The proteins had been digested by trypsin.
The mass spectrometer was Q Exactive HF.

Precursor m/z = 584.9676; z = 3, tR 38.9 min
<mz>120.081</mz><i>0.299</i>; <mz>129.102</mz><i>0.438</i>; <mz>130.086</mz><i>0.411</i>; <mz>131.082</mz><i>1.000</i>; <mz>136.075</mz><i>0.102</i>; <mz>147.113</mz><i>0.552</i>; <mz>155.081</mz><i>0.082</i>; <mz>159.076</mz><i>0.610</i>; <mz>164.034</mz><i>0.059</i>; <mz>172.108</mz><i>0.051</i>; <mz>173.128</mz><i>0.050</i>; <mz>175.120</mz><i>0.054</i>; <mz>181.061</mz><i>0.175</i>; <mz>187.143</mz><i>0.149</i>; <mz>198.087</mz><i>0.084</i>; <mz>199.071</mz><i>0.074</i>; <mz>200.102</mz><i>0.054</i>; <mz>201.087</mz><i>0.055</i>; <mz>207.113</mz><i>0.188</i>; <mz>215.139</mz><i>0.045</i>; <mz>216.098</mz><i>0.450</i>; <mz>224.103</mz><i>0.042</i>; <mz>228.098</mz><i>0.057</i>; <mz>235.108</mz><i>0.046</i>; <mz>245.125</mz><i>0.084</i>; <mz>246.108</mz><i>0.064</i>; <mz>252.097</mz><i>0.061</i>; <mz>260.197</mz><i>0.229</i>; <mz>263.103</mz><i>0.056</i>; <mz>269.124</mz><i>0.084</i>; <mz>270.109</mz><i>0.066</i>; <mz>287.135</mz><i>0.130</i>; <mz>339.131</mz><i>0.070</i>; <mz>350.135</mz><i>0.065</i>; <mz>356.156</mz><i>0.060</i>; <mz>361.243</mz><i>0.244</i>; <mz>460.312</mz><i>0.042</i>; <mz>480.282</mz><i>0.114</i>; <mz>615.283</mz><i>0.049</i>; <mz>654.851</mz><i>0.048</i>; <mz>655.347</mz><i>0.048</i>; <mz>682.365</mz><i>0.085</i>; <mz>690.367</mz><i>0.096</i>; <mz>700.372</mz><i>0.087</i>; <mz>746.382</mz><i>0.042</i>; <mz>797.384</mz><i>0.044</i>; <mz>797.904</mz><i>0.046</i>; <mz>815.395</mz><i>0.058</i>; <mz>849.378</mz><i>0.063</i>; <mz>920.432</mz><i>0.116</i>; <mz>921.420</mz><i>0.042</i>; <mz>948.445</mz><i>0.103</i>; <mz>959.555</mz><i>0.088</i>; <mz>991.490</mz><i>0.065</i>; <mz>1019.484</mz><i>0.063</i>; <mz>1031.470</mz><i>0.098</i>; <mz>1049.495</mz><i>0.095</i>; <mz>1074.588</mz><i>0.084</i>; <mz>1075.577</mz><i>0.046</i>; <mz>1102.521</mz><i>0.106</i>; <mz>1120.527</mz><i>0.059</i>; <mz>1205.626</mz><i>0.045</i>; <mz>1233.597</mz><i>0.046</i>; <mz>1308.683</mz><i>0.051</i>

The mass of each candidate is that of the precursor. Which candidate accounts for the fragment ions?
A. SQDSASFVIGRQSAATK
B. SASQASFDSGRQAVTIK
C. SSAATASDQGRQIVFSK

Answer: B
How many b and y ions match? 2 for A, 13 for B and 3 for C.

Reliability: confident, 99%
Identified fragments: 120.081 immonium F, 129.102 y1-H2O, 130.086 y1-NH3, 131.082 a2, 147.113 y1, 159.076 b2, 172.108 internal QA-CO, 187.143 internal TI-CO, 198.087 internal SQ-H2O, 200.102 internal QA, 207.113 internal SF-CO, 215.139 internal TI, 216.098 internal SQ, 228.098 b3-H2O, 235.108 internal SF, 246.108 b3, 260.197 y2, 263.103 internal FD, 269.124 internal ASQ-H2O, 287.135 internal ASQ, 350.135 internal SFD, 356.156 b4-H2O, 361.243 y3, 460.312 y4, 480.282 y9^2, 654.851 y12^2, 655.347 y12^2 13C, 690.367 y13^2, 797.904 y15^2, 959.555 y9, 1074.588 y10, 1308.683 y12